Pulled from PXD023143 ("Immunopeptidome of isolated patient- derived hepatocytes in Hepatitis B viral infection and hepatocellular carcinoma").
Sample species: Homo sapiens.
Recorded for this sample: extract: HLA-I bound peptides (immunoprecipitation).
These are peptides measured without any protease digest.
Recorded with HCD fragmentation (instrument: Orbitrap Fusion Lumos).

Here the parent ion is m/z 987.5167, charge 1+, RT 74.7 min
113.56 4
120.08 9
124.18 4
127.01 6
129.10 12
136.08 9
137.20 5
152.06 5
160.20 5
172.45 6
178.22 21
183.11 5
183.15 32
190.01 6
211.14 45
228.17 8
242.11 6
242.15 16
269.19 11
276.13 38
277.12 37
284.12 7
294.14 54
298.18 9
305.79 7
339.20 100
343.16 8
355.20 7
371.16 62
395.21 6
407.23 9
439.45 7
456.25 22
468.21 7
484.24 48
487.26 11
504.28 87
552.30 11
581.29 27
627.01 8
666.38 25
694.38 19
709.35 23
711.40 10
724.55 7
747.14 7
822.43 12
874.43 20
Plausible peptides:
  LPSGEPLQF: 0.99
Molecular formula: C46H70N10O14 | Monoisotopic mass: 986.5073 Da | Intensity explained: 74% | Taxon: Homo sapiens | Stretches of unproven order: none
Annotated peaks:
| m/z | ion |
|---|---|
| 294.14 | y2 |
| 407.23 | y3 |
| 504.28 | y4 |
| 874.43 | y8 |
| 211.14 | b2 |
| 298.18 | b3 |
| 355.20 | b4 |
| 484.24 | b5 |
| 581.29 | b6 |
| 694.38 | b7 |
| 822.43 | b8 |
| 276.13 | y2-H2O |
| 487.26 | y4-NH3 |
| 183.15 | a2 |
| 456.25 | a5 |
| 666.38 | a7 |
| 242.11 | int. PSG |
| 242.15 | int. LQ |
| 284.12 | int. GEP |
| 339.20 | int. PLQ |
| 371.16 | int. PSGE |
| 468.21 | int. PSGEP |
| 120.08 | immonium F |